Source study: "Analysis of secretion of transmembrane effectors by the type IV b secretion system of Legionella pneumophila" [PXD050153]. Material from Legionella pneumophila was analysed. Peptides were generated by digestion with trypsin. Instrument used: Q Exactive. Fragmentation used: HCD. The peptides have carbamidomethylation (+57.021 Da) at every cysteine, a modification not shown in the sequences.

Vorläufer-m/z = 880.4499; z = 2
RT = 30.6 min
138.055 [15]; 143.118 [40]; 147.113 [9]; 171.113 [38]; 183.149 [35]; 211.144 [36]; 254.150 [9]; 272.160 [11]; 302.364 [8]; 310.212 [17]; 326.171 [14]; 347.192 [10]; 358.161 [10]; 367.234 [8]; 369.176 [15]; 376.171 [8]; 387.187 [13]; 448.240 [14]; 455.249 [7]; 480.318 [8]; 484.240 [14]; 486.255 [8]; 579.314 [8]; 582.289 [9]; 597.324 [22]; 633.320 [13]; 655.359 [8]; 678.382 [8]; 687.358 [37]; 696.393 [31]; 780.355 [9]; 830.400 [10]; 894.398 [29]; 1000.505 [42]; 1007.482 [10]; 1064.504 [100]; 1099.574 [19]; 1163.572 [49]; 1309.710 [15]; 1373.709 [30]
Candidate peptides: {"GLTDPIVGLNM[+15.9949]GQTAEK": 0.99}
Chemical formula: C74H126N20O27S; Share of listed intensity explained: 93%; Measured neutral mass: 1758.885 Da; Stretches of unproven order: G1-L2, G12-Q13, A15-E16
Identified fragments: 1064.504: y10 | 1163.572: y11 | 1000.505: y10-CH4SO | 143.118: a2 | 171.113: b2 | 687.358: y13++ | 211.144: PI internal | 183.149: PI-CO internal | 696.393: b7 | 1373.709: y13 | 894.398: y8 | 597.324: b6 | 1099.574: y11-CH4SO | 310.212: PIV internal | 1309.710: y13-CH4SO | 369.176: b4-H2O | 448.240: y4 | 484.240: b5 | 326.171: DPI internal | 633.320: y6 | 387.187: b4 | 272.160: b3 | 1007.482: y9 | 347.192: y3 | 830.400: y8-CH4SO | 147.113: y1 | 582.289: y11++ | 780.355: y7 | 254.150: b3-H2O | 367.234: PIVG internal | 678.382: b7-H2O | 655.359: y13-CH4SO++ | 480.318: PIVGL internal | 579.314: b6-H2O